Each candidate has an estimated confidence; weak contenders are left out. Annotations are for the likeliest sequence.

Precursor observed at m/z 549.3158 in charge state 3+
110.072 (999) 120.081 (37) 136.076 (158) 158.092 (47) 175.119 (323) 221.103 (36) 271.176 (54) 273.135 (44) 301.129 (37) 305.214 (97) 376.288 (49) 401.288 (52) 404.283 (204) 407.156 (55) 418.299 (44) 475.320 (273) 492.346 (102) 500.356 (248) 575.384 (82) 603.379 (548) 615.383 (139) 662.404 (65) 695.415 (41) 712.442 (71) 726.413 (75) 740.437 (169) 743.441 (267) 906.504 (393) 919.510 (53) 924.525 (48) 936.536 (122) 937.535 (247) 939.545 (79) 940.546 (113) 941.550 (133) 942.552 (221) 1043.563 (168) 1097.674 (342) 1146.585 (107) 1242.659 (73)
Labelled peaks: y1 = 175.119, y3 = 401.288, y4 = 500.356, y5 = 615.383, y6 = 743.441, y7 = 906.504, y8 = 1043.563, y10 = 1242.659, b1 = 404.283, b2 = 475.320, b3 = 603.379, b4 = 740.437, b7 = 1146.585, y1-NH3 = 158.092, y2-NH3 = 271.176, y6-NH3 = 726.413, a1 = 376.288, a3 = 575.384, a4 = 712.442, internal-HY-CO = 273.135, internal-HY = 301.129, internal-YQD = 407.156, Imm-H = 110.072, Imm-Y = 136.076, tag ion = 305.214
Suggested sequence: [TMTpro]-VAQHYQDVLLR - 0.99
Mods: a TMTpro tag on the N-terminus; Molecular formula: C68[13C]7H121N19[15N]2O20; Error: -1.0 ppm; Bond coverage: 9 of 10; Organism: Python bivittatus

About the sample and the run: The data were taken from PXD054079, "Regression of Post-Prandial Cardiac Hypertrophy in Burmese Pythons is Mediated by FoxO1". The sample originates from Python bivittatus. Experimental condition: material: heart ventricle tissue; mixed: pooled feeding timepoints (TMT multiplex). Protein digestion was performed with trypsin. Mass spectrometer used: Q Exactive HF-X. Fragments with a clear isotope pattern were recalculated as singly charged ions.